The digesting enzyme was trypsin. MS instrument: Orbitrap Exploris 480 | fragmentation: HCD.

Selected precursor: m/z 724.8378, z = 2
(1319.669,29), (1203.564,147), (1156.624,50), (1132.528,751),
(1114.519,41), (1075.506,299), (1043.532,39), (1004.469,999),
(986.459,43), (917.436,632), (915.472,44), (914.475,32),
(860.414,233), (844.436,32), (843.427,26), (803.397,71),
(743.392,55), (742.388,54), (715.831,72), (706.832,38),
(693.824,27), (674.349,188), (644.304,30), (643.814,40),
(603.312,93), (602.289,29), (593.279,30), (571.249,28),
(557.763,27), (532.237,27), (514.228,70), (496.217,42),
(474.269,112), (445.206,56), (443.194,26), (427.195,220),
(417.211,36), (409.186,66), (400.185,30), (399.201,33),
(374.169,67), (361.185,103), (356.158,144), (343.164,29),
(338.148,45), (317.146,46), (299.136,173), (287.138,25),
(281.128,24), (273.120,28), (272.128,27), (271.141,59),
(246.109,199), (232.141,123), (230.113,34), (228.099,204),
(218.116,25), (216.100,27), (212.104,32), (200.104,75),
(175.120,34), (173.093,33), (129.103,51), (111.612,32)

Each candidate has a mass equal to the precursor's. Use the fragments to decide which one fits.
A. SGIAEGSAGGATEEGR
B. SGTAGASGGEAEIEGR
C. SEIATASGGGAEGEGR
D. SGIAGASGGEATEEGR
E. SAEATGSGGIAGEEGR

SGTAGASGGEAEIEGR (B).

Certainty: 99%
Ion assignments: 1004.47 = y10 | 1132.53 = y12 | 917.44 = y9 | 1075.51 = y11 | 860.41 = y8 | 427.20 = b6-H2O | 228.10 = b3-H2O | 246.11 = b3 | 674.35 = y6 | 299.14 = b4-H2O | 1203.56 = y13 | 356.16 = b5-H2O | 232.14 = y2 | 474.27 = y4 | 361.19 = y3 | 603.31 = y5 | 200.10 = AGA internal | 715.83 = precursor-H2O^2 | 803.40 = y7 | 514.23 = b7-H2O | 374.17 = b5 | 445.21 = b6 | 317.15 = b4 | 986.46 = y10-H2O | 1114.52 = y12-H2O | 417.21 = a6 | 230.11 = GTA internal | 175.12 = y1 | 173.09 = TA internal | 212.10 = GTA-H2O internal | 593.28 = y13-H2O^2 | 602.29 = y13^2 | 571.25 = b8-H2O | 273.12 = GASG internal | 216.10 = GAS internal | 532.24 = b7 | 557.76 = y12-H2O^2 | 287.14 = GTAG internal | 218.12 = a3